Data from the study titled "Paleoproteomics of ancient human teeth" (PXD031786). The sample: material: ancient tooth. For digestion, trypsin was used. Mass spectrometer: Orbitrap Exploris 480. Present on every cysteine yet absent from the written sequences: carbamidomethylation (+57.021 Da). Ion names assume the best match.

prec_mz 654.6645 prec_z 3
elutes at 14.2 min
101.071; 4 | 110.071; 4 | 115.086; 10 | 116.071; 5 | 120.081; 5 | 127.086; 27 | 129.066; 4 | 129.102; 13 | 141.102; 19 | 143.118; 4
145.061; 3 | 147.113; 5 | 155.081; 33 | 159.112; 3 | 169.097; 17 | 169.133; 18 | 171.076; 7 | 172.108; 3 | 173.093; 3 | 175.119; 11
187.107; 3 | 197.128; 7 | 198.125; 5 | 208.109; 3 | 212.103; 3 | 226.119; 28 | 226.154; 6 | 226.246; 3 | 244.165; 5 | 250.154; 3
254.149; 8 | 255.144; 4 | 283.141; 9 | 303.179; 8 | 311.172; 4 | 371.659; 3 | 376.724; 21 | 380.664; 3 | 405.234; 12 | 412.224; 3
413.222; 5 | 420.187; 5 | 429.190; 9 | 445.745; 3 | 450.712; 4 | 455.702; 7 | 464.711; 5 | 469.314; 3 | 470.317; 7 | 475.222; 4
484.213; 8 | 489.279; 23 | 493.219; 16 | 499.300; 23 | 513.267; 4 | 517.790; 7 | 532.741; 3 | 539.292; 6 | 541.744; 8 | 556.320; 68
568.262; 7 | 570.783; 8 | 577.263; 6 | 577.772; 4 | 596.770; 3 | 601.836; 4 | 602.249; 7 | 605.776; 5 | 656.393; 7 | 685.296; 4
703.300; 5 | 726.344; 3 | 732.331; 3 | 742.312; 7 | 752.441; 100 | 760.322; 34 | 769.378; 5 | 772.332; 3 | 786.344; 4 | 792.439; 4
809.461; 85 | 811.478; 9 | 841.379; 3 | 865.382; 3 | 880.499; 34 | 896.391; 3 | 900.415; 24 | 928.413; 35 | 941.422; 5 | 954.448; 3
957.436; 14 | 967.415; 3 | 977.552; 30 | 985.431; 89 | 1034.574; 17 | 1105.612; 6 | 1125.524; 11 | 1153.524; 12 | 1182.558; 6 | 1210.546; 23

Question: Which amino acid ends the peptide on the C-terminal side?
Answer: Arginine (R).

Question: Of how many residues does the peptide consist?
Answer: 22 residues long.

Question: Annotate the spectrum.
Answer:
y1: 175.12
y3: 303.18
y5: 499.30
y5^2+: 250.15
y6: 556.32
y8: 752.44
y8^2+: 376.72
y9: 809.46
y9^2+: 405.23
y10: 880.50
y11: 977.55
y11^2+: 489.28
y12: 1034.57
y12^2+: 517.79
y13: 1105.61
y14^2+: 601.84
b2: 145.06
b6: 602.25
b7: 703.30
b8: 760.32
b8^2+: 380.66
b9^2+: 429.19
b10: 928.41
b10^2+: 464.71
b11: 985.43
b11^2+: 493.22
b12^2+: 541.74
b13: 1153.52
b13^2+: 577.26
b14: 1210.55
b14^2+: 605.78
y6-17: 539.29
y9-17: 792.44
b7-18: 685.30
b8-18: 742.31
b8-18^2+: 371.66
b9-18^2+: 420.19
b10-18^2+: 455.70
b11-18: 967.42
b11-18^2+: 484.21
b12-18^2+: 532.74
b13-18^2+: 568.26
b14-18^2+: 596.77
a8: 732.33
a10: 900.42
a11: 957.44
a13: 1125.52
int(AG-28): 101.07
int(GP-28): 127.09
int(AG): 129.07
int(PA-28): 141.10
int(GP): 155.08
int(PA): 169.10
int(PV-28): 169.13
int(PV): 197.13
int(GPA): 226.12
int(GPV): 254.15
int(GPAG): 283.14
int(GPVG): 311.17

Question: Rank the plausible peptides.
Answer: SGDRGETGPAGPAGPVGPVGAR
Estimated confidence: 0.99
Other possibilities: none

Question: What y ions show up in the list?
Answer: y1, y3, y5, y6, y8, y9, y10, y11, y12, y13 and y14.